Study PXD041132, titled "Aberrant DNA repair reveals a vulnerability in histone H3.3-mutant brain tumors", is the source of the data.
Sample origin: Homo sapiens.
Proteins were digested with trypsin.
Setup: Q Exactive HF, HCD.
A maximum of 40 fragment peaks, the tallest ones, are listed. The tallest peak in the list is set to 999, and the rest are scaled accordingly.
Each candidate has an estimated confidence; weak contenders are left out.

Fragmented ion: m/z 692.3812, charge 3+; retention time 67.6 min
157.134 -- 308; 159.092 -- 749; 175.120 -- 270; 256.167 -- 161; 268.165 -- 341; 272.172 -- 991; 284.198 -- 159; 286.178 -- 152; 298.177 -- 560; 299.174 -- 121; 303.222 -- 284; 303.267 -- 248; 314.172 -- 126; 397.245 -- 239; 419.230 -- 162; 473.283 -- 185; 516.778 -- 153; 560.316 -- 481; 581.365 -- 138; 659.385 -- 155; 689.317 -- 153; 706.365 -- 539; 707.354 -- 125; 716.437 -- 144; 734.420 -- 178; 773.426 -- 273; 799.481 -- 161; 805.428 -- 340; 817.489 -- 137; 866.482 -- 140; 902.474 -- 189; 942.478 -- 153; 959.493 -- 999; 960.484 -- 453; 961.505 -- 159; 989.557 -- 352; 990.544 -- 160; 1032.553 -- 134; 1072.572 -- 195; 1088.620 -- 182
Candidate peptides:
1. SK(prop)FALITWIGENVSGLQR (80%)
Peak assignments:
* 175.12 = y1+
* 473.28 = y4+
* 560.32 = y5+
* 659.39 = y6+
* 773.43 = y7+
* 902.47 = y8+
* 959.49 = y9+
* 1072.57 = y10+
* 419.23 = b3+
* 716.44 = b6+
* 817.49 = b7+
* 942.48 = y9-NH3+
* 799.48 = b7-H2O+
* 299.17 = GLQ internal
* 159.09 = Imm-W